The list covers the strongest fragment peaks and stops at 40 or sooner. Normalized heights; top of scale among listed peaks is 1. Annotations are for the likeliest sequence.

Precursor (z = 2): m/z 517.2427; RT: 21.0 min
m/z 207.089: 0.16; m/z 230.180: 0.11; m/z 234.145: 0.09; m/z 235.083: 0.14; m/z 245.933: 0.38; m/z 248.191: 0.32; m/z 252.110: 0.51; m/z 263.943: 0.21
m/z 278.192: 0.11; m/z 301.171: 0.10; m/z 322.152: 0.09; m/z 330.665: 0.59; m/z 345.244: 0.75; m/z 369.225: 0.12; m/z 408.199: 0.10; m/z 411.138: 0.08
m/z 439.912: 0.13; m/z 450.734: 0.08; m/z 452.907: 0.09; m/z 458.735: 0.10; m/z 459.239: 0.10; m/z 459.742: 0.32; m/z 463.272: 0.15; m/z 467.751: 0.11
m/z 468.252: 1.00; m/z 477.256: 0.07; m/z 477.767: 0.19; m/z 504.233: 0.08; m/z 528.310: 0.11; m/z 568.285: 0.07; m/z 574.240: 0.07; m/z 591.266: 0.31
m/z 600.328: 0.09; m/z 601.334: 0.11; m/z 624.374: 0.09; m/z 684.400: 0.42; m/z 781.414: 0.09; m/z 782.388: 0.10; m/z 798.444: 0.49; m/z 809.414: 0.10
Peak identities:
230.180 y2-H2O
235.083 b2-NH3
248.191 y2
252.110 b2
345.244 y3
408.199 b4
468.252 precursor-H3PO4²⁺
504.233 b6-H2O
528.310 y6-H3PO4
591.266 b7-H3PO4
684.400 y8-H3PO4
798.444 y9-H3PO4
Sequences that fit:
* HNGVGGS[+79.9663]PPK[+4.0251] [99%]
Modifications: phosphorylation on S7 and a SILAC label on K10; Chemical formula: C40H61[2H]4N14O16P; Calculated mass: 1032.4692 Da; Error: +1.6 ppm; Explained intensity: 52%; Backbone bonds with an ion: 4 of 9; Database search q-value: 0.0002; Precursor neutral mass: 1032.471 Da; Order not fixed by the main ion series: H1-N2, G3-V4, G5-S7, P9-K10

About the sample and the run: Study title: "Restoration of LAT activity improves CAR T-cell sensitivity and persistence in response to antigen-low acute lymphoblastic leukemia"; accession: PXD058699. Species of origin: Homo sapiens. Conditions of this sample: strain: Jurkat (CD22BBz CAR clone) co-incubated with NALM6; material: cells; time: 15 min co-incubation; extract: phosphopeptides (TiO2 and Fe-NTA enrichment); fraction: high pH fraction 11. Digestion: trypsin. The mass spectrometer used was Q Exactive HF-X, with HCD as the fragmentation method.